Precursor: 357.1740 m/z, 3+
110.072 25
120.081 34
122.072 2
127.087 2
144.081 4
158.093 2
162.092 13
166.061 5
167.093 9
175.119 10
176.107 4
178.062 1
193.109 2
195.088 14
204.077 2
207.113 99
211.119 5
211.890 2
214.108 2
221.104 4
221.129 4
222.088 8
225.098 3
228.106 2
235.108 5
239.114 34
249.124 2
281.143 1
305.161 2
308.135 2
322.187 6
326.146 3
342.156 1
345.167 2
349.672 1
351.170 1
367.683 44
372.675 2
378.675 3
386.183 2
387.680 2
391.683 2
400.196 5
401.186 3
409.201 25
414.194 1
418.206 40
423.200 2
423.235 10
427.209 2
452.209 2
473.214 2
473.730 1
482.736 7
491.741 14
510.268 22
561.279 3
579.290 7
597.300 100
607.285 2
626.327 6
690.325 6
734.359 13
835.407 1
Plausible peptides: {"SFTHSSTFR": "99%"}
Formula: C47H68N14O15
Bond coverage: 8 of 8
Protein: Zinc finger protein 552 (ZNF552, Q9H707)
Residues: 332-340
Species: Homo sapiens
Neutral mass: 1068.500 Da
Order not shown by the fragments: none
Annotation:
ion	m/z
Imm-H	110.072
Imm-F	120.081
y1-NH3	158.093
y1	175.119
a2	207.113
internal-TH-CO	211.119
internal-TH-H2O	221.104
internal-FT-CO	221.129
internal-HS	225.098
b4-H2O++	228.106
b2	235.108
internal-TH	239.114
internal-FT	249.124
y2-NH3	305.161
internal-THS-H2O	308.135
y2	322.187
internal-THS	326.146
parent-H2O+++	351.170
y6++	367.683
internal-FTH	386.183
y7-H2O++	409.201
y7++	418.206
y3	423.235
b4	473.214
y8-H2O++	482.736
y8++	491.741
y4	510.268
y5-H2O	579.290
y5	597.300
y6	734.359
y7	835.407

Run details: Species sampled: Homo sapiens. Recorded for this sample: strain: U2OS; material: cells; method: Q Exactive HF; fraction: F5. The proteins had been digested by trypsin. Tandem mass spectra were obtained by HCD.